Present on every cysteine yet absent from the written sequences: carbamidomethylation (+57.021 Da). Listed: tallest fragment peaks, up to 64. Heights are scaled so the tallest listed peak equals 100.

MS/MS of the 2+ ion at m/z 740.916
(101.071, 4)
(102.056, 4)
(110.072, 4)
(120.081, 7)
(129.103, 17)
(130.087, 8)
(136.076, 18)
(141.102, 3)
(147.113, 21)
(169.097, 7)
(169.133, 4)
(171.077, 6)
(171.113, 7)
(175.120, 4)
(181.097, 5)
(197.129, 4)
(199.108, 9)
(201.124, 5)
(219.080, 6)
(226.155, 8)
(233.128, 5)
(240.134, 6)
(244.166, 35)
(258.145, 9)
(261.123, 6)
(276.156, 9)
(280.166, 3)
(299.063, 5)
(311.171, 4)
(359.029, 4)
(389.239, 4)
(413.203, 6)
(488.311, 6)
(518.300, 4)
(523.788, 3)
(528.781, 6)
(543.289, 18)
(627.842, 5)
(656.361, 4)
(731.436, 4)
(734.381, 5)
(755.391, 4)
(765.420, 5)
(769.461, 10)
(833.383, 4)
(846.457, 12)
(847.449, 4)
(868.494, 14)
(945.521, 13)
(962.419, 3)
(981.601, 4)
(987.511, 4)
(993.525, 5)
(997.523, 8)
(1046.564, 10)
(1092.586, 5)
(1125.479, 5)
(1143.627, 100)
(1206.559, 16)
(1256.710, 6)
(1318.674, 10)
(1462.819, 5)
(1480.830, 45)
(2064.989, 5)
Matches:
#1 (-17.03)-QLLPTVDKDVIEK - near certain, 99%
Mods: cyclisation to pyroglutamate on the N-terminus | Elemental formula: C67H113N15O22 | Share of listed intensity explained: 50% | Backbone bonds with an ion: 10 of 12 | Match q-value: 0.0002 | Protein's organism: Trypanosoma brucei | Observed mass: 1479.817 Da | Order not shown by the fragments: Q1-L2, K8-D9
Marked peaks:
imm Q: 101.071
imm E: 102.056
y1-H2O: 129.103
y1-NH3: 130.087
y1: 147.113
a2: 197.129
y2-H2O: 258.145
y2: 276.156
y3: 389.239
int(PTVD): 413.203
y4: 488.311
b5-H2O: 518.300
y9 2+: 523.788
y6: 731.436
y7: 846.457
y8: 945.521
b9: 993.525
y9: 1046.564
b10: 1092.586
y10: 1143.627
y11: 1256.710
prec: 1480.830

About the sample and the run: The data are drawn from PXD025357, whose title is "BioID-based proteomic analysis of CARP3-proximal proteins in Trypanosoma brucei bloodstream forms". This one is from Trypanosoma brucei. Proteins were digested with trypsin. Note that the instrument was Q Exactive. Fragments with a clear isotope pattern were recalculated as singly charged ions.